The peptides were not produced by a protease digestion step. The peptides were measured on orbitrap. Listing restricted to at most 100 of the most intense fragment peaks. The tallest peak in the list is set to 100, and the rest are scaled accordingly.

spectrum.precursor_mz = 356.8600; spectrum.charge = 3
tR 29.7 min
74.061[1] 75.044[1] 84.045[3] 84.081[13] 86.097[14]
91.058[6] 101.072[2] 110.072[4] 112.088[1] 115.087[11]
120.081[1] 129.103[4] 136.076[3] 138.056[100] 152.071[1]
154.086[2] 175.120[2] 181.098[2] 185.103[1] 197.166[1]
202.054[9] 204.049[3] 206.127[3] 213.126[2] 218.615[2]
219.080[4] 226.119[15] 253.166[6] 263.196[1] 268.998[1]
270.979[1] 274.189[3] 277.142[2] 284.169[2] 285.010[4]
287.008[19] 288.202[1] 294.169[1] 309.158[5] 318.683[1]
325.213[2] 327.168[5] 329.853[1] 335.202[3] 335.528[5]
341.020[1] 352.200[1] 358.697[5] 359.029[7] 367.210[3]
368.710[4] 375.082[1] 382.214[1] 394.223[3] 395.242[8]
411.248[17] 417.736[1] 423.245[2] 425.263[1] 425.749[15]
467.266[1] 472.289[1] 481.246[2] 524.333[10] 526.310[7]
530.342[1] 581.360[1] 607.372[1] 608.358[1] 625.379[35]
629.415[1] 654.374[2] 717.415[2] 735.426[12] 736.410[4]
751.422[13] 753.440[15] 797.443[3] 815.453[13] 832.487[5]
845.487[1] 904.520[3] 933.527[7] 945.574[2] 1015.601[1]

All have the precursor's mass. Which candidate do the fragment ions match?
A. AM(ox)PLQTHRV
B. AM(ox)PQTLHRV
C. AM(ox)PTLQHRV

Chosen: B (AM(ox)PQTLHRV). Matching b and y ions: 6 for A, 8 for B and 6 for C.

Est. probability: 0.99
Assigned peaks: 74.061 (immonium T) | 84.045 (immonium Q-NH3) | 86.097 (immonium L/I) | 101.072 (immonium Q) | 110.072 (immonium H) | 112.088 (immonium R-NH3) | 206.127 (y3^2+) | 219.080 (b2) | 274.189 (y2) | 284.169 (y7^3+) | 309.158 (PQT-H2O internal) | 327.168 (PQT internal) | 335.528 (precursor-CH4SO^3+) | 352.200 (TLH internal) | 368.710 (y6-NH3^2+) | 394.223 (y3-NH3) | 411.248 (y3) | 425.749 (y7^2+) | 524.333 (y4) | 607.372 (y5-H2O) | 608.358 (y5-NH3) | 625.379 (y5) | 735.426 (y6-H2O) | 736.410 (y6-NH3) | 753.440 (y6) | 832.487 (y7-H2O) | 933.527 (y8-CH4SO)